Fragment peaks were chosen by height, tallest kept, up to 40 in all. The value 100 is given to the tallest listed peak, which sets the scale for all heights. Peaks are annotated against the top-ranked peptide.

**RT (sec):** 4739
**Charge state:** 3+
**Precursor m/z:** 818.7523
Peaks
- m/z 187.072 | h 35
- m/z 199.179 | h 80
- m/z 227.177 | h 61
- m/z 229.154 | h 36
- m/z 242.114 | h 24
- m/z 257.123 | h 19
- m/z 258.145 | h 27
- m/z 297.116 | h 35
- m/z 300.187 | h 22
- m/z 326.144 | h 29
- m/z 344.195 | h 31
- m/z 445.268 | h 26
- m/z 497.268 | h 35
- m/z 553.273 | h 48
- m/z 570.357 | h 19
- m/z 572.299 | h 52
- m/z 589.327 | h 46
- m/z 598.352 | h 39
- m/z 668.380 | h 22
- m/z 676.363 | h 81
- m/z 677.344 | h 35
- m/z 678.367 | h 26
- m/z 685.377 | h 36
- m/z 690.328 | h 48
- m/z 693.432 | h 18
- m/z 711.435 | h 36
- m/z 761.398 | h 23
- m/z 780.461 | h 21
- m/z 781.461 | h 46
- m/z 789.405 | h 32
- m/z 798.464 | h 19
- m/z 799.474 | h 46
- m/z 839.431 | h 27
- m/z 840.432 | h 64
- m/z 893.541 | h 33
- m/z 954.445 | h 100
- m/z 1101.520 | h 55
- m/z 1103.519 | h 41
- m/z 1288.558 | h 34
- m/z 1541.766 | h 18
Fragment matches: y(4) = 445.268 | y(6) +GS = 589.327 | y(7) +S = 676.363 | y(8) +Y = 839.431 | y(9) +D = 954.445 | y(10) +F = 1101.520 | b(2) +LI = 227.177 | b(7) = 598.352 | b(8) +L = 711.435 | b(9) +S = 798.464 | y(2)-NH3 = 229.154 | y(3)-NH3 = 300.187 | y(5)-NH3(2+) = 258.145 | y(6)-NH3 = 572.299 | b(8)-H2O = 693.432 | b(9)-H2O = 780.461 | b(10)-H2O = 893.541 | a(2) = 199.179 | a(7) = 570.357 | internal-GE = 187.072 | internal-GQA = 257.123
ID: LILGSGGLSIGQAGEFDYSGSQAVK
Estimated probability: 90%
Could also be: none in contention
Bond coverage: 10 of 24; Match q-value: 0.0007; Protein match: Carbamoyl-phosphate synthase [ammonia], mitochondrial (Cps1, P07756); Taxon: Rattus norvegicus; Observed mass: 2453.235 Da; Specificity: one end was not made by the enzyme; Residues whose order the peaks leave open: L3-G7, I10-E15, G20-S21, Q22-K25

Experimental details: Organism(s): Rattus norvegicus. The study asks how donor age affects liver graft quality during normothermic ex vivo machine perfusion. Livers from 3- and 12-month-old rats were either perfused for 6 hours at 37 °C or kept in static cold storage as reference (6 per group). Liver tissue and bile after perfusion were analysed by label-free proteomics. Sample conditions: strain: Sprague-Dawley; material: liver tissue. Enzymatic digestion was performed using trypsin. MS used: impact II.